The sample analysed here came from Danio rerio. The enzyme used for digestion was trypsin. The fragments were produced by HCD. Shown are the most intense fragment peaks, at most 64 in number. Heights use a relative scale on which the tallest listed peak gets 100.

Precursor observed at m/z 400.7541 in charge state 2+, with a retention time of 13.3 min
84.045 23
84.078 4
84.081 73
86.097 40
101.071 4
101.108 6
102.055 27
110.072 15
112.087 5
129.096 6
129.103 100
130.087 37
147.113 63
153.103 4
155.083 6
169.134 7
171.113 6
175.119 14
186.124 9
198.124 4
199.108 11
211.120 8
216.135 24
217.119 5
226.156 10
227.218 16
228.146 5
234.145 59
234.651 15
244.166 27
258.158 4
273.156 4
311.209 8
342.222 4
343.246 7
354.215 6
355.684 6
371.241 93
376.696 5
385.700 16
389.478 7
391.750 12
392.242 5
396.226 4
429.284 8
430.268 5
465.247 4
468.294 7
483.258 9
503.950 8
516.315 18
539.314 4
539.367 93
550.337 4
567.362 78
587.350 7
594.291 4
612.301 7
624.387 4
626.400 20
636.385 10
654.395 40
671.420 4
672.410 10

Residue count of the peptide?
Residues: 7.

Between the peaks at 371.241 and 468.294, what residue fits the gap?
Observed difference: 97.053. Matching residue: proline (P). Residue mass: 97.053.

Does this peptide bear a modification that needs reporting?
No, none.

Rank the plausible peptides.
RTLPVSK
Confidence: 98%
Other candidates: -

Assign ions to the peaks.
129.103 (y(1)-H2O); 371.241 (b(3)); 539.367 (a(5)); 567.362 (b(5)); 84.081 (K-NH3 immonium); 147.113 (y(1)); 234.145 (y(2)); 654.395 (b(6)); 86.097 (L/I immonium); 130.087 (y(1)-NH3); 216.135 (y(2)-H2O); 626.400 (a(6)); 234.651 (b(4)++); 391.750 (p-H2O++); 636.385 (b(6)-H2O); 468.294 (b(4)); 343.246 (a(3)); 101.108 (K immonium); 354.215 (b(3)-NH3); 112.087 (R-NH3 immonium); 217.119 (y(2)-NH3); 392.242 (p-NH3++); 430.268 (y(4)); 258.158 (b(2)); 550.337 (b(5)-NH3)